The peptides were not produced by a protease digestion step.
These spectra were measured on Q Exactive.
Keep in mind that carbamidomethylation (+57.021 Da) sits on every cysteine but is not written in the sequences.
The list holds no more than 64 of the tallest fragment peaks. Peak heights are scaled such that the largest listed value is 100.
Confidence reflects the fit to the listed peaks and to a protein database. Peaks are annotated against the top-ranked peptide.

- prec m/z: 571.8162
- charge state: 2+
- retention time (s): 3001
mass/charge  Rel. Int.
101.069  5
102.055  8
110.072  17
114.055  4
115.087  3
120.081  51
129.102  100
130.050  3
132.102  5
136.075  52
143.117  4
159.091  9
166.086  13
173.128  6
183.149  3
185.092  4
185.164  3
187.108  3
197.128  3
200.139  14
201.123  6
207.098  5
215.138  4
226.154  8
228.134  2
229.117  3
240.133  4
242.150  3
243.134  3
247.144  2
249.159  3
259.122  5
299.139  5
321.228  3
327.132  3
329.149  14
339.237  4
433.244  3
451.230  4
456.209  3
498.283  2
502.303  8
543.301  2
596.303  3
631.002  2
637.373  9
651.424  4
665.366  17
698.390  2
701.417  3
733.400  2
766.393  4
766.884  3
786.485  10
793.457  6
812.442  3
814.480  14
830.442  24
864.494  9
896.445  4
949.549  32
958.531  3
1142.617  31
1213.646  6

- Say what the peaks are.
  {"y1 +F": 166.086, "y2 +Y": 329.149, "y6": 830.442, "y7 +K": 958.531, "b1 +[Acetyl]-A": 114.055, "b2 +A": 185.092, "b6": 651.424, "b7 +Y": 814.480, "a7": 786.485, "precursor": 1142.617, "int. PKL": 339.237, "int. PKLY": 502.303, "int. PKLYY": 665.366, "imm. F": 120.081, "imm. Y": 136.075}

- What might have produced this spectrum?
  {"[Acetyl]-AAKPKLYYF": "confident, 99%"}

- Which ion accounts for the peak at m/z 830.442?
  For m/z 830.442, the assignment is y6: the last 6 residues (PKLYYF), charge 1+.

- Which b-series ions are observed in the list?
  b1, b2, b6 and b7.